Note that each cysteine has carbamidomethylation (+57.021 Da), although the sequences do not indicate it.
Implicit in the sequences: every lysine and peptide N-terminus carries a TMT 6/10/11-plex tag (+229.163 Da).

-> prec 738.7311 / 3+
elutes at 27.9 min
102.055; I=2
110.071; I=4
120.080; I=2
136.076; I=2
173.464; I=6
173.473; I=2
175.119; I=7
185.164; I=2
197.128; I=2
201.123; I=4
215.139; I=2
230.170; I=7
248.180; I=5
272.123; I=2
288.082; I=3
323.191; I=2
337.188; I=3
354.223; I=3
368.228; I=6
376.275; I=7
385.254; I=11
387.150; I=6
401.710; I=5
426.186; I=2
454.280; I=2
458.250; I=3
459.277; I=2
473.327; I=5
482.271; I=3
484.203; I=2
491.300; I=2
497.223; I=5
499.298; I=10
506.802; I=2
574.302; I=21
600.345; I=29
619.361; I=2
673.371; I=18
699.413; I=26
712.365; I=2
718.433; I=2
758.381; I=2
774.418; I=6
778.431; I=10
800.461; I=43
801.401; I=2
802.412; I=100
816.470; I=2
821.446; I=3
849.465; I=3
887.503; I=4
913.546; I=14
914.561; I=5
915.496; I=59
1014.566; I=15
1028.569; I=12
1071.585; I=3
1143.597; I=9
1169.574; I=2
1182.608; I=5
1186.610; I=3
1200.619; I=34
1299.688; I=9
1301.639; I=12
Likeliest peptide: TQDVQ[Deamidated]IVGDDLTVTNPLR
Certainty: high, 99%
Chemical formula: C92[13C]4H161N24[15N]O34
Theoretical neutral mass: 2213.1742 Da
Bonds covered: 15 of 17
Source protein: Enolase (CTHT_0067300, G0SGR6)
Taxon: Chaetomium thermophilum
Neutral mass: 2213.171 Da
Residues the ladder does not order: T1-Q2, P16-L17
Peak assignments: 175.119: y1, 197.128: int LT-H2O, 201.123: int TV, 215.139: int LT, 230.170: cleaved tag, 272.123: int VGD, 288.082: int GDD, 368.228: y3-NH3, 385.254: y3, 387.150: int VGDD, 459.277: b2, 482.271: y4-NH3, 499.298: y4, 574.302: b3, 600.345: y5, 673.371: b4, 699.413: y6, 774.418: a5, 800.461: y7, 802.412: b5, 887.503: a6, 913.546: y8, 915.496: b6, 1014.566: b7, 1028.569: y9, 1071.585: b8, 1143.597: y10, 1182.608: y11-H2O, 1186.610: b9, 1200.619: y11, 1299.688: y12, 1301.639: b10

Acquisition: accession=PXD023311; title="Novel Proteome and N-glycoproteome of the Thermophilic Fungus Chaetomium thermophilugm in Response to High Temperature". The sample under study is from Thermochaetoides thermophila. Sample conditions: strain: CGMCC 3.17990; material: mycelium; medium: CCM medium; time: 3 days growth; temperature: 30, 50 and 55 °C mixed in one TMT set; fraction: 8. Protease: trypsin. Spectra were recorded on Q Exactive Plus using HCD fragmentation.